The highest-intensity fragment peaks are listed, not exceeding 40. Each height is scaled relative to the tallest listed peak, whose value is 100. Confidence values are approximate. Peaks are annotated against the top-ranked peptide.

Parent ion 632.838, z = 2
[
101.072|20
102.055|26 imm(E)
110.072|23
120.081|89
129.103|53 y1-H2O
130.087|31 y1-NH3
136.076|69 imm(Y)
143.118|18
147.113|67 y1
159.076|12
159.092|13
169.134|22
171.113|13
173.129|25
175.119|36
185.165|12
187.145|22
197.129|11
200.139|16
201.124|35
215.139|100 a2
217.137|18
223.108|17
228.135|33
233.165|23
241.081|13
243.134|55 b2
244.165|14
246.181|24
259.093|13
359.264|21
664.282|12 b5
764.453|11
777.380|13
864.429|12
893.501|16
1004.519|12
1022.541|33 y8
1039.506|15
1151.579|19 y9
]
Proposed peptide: LEYEQ(deam)LLDIK
Probability: 95%
PTMs: deamidation on Q5 | Calculated mass: 1263.6598 Da | Cleavages seen: 4 of 9 | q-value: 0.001

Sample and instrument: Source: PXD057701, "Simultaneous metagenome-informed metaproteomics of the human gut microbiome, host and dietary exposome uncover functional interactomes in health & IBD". The study covers Homo sapiens and Mus musculus. Digest: trypsin. The data were collected using HCD fragmentation.